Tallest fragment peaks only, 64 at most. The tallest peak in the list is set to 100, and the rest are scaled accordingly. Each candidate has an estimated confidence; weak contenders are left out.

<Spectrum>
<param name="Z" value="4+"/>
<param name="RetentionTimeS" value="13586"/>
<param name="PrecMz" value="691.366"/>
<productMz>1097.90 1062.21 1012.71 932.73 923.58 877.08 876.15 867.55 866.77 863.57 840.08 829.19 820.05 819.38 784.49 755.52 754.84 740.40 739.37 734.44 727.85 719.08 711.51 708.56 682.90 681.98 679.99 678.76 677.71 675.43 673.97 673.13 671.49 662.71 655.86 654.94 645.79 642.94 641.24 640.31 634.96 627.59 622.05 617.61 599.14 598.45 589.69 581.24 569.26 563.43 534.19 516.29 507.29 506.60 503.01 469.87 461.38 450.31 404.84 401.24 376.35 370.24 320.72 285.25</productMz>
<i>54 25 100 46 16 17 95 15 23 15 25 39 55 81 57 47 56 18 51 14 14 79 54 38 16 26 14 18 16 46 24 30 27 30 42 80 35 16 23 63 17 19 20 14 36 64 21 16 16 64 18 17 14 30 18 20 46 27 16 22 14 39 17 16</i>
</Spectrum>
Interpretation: [TMT6plex]-GNPAAVC[Carbamidomethyl]LLESILQEDAHQQIAR, 99%
Mods: a TMT 6/10/11-plex tag on the N-terminus and carbamidomethylation on C7
Molecular formula: C115[13C]4H197N34[15N]O38S
Monoisotopic mass: 2761.4384 Da
Explained intensity: 51%
Backbone bonds with an ion: 13 of 22
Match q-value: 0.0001
Observed mass: 2761.435 Da
Peptide ends: one end was not made by the enzyme
Order not shown by the fragments: G1-N2, P3-A4, D16-R23
Annotated peaks: b2 at 401.24, y8(2+) at 469.87, y9(2+) at 534.19, b4 at 569.26, b5 at 640.31, b5 isotope at 641.24, y11(2+) at 654.94, b11(2+) at 671.49, y17(3+) at 675.43, y18(3+) at 708.56, y12(2+) at 711.51, b12-H2O(2+) at 719.08, b12(2+) at 727.85, y6-H2O at 734.44, b6 at 739.37, b6 isotope at 740.40, y13(2+) at 754.84, b13(2+) at 784.49, y14(2+) at 819.38, y15(2+) at 876.15, y16(2+) at 932.73, y17(2+) or b8 at 1012.71, y18(2+) at 1062.21, y19(2+) at 1097.90

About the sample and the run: Organism(s): Rattus norvegicus. Digest: trypsin. Fragment spectra were generated by CID and measured on Orbitrap Fusion Lumos. Fragment m/z values are accurate only to about 0.5.